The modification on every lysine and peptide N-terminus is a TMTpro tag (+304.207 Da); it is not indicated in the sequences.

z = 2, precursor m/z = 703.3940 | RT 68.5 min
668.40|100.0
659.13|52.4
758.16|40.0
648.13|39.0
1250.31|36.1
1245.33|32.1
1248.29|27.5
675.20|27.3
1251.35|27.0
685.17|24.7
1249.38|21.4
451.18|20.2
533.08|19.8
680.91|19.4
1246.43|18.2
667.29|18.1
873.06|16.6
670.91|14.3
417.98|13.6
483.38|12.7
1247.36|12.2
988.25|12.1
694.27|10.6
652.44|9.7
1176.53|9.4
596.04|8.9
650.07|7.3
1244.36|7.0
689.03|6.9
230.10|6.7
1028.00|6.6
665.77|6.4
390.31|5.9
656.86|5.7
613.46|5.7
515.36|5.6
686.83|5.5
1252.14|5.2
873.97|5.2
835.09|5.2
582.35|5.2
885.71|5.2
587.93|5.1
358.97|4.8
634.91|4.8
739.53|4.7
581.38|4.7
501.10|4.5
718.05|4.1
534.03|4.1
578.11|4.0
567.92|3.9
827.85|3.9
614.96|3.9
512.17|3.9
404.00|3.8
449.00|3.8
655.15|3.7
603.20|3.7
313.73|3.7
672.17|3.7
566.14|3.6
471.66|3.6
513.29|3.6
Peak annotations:
| m/z | ion |
|---|---|
| 451.18 | y1 +K |
| 758.16 | y4 +GSY |
| 873.06 | y5 +D |
| 988.25 | y6 +D |
| 417.98 | b1 +L |
| 533.08 | b2 +D |
| 648.13 | b3 +D |
| 596.04 | y2-H2O |
| 694.27 | parent-H2O^2 |
| 534.03 | b2+i |
| 873.97 | y5+i |
Proposed sequence: LDDGSYK (prob. 85%); else something unlisted (prob. 15%)
Monoisotopic mass: 1404.7746 Da
Precursor error: -0.8 ppm
Share of listed intensity explained: 23%
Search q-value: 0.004
Measured neutral mass: 1404.773 Da
Residues whose order the peaks leave open: G4-Y6

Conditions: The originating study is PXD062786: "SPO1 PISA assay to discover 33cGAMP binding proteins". The analysed material came from Bacillus phage SPO1. Sample conditions: material: phage-infected cell lysate; extract: soluble protein after heat treatment (PISA); multiplexed conditions: buffer control, 3′3′-cGAMP 200 µM, 3′3′-cGG 200 µM; heat gradient 48–58 °C. Protease for the digest: trypsin. The measurements used Orbitrap Eclipse as the mass spectrometer and CID for fragmentation. Fragment masses are of low resolution, good to about 0.5 m/z.